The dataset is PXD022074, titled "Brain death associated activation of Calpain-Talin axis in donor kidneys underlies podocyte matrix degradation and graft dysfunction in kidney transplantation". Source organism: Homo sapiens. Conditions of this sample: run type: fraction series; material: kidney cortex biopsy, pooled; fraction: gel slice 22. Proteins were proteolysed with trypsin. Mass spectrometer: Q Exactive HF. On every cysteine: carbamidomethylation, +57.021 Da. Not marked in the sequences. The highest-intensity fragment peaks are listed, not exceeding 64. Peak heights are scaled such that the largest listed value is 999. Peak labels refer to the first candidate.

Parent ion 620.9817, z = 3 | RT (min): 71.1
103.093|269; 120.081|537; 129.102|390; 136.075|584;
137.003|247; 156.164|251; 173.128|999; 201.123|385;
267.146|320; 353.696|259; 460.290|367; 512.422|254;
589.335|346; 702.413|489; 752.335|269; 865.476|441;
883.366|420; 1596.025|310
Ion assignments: y4 at 460.290; y5 at 589.335; y6 at 702.413; y7 at 865.476; b6 at 752.335; b7 at 883.366; imm(Y) at 136.075
Best match: HWLEGEMLYLELTAR
Conf.: 0.90
Mods: none; Chemical formula: C85H129N21O24S; Precursor error: -0.4 ppm; Cleavages seen: 6 of 14; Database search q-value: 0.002; Protein match: Retinol-binding protein 5 (RBP5, P82980); Residues: 109-123; Neutral mass: 1859.923 Da; Residues whose order the peaks leave open: H1-E6, L12-R15